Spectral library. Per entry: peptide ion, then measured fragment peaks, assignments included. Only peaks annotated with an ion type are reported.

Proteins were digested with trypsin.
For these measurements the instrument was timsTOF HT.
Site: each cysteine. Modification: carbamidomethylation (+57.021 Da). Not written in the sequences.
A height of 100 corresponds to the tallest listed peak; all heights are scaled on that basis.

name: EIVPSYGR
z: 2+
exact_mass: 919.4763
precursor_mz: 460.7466
Mz: [215.143, 243.135, 324.192, 378.176, 395.202, 464.228, 482.236, 561.273, 562.260, 579.290, 678.359]
intensity: [2, 3, 1, 1, 3, 1, 12, 3, 2, 100, 20]
assignment: ["a_2+", "b_2+", "b_3-H2O+", "y_3-NH3+", "y_3+", "y_4-H2O+", "y_4+", "y_5-H2O+", "y_5-NH3+", "y_5+", "y_6+"]
Certainty: confident, 99%

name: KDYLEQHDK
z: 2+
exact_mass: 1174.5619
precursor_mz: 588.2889
Mz: [262.137, 399.197, 407.187, 515.233, 524.247, 527.252, 579.289, 649.321, 656.298, 749.384, 769.383, 777.385, 914.435, 932.454, 1029.465, 1047.475, 1175.572]
intensity: [1, 3, 2, 4, 1, 4, 7, 2, 4, 1, 5, 2, 1, 7, 2, 6, 100]
assignment: ["y_2+", "y_3+", "b_3+", "b_8++", "y_8++", "y_4+", "precursor-H2O++", "b_5+", "y_5+", "a_6+", "y_6+", "b_6+", "b_7+", "y_7+", "b_8+", "y_8+", "precursor+"]
Certainty: confident, 99%

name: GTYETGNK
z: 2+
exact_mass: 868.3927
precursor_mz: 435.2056
Mz: [237.126, 261.157, 265.120, 293.114, 304.129, 318.178, 394.162, 401.216, 402.163, 402.200, 419.226, 433.173, 451.183, 530.258, 531.243, 548.269, 693.318, 694.311, 711.333, 794.366, 812.384]
intensity: [2, 2, 4, 4, 2, 7, 2, 2, 1, 2, 41, 2, 1, 17, 2, 58, 2, 4, 100, 1, 2]
assignment: ["internal-TY-CO", "y_2+", "internal-TY", "internal-YE", "b_3-H2O+", "y_3+", "internal-TYE", "y_4-H2O+", "internal-ETGN", "y_4-NH3+", "y_4+", "b_4-H2O+", "b_4+", "y_5-H2O+", "y_5-NH3+", "y_5+", "y_6-H2O+", "y_6-NH3+", "y_6+", "y_7-H2O+", "y_7+"]
Certainty: confident, 99%